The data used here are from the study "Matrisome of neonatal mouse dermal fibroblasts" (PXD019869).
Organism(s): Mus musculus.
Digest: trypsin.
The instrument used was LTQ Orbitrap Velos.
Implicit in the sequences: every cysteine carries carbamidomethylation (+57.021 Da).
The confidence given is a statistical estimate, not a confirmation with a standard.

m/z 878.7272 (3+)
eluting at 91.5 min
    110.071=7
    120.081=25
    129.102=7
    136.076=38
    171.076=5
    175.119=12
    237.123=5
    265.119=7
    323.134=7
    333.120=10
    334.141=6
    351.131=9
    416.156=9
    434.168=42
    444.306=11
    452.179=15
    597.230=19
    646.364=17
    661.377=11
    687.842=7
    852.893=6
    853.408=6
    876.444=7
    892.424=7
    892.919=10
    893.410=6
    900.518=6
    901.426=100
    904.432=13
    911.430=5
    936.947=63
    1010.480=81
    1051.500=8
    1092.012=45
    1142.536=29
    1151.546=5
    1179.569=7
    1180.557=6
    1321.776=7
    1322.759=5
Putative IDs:
  [+43.0058]-GSYTYFAPSNEAWENLDSDIRR: tentative
Ion assignments:
* 901.426 = y15^2+
* 1010.480 = y17^2+
* 936.947 = y16^2+
* 1092.012 = y18^2+
* 434.168 = b4-18
* 136.076 = Y immonium
* 1142.536 = y19^2+
* 120.081 = F immonium
* 597.230 = b5-18
* 646.364 = y5
* 452.179 = b4
* 175.119 = y1
* 444.306 = y3
* 333.120 = b3-18
* 892.919 = y15-17^2+
* 351.131 = b3
* 687.842 = y11^2+
* 323.134 = a3
* 265.119 = int YT
* 892.424 = y15-18^2+
* 237.123 = int YT-28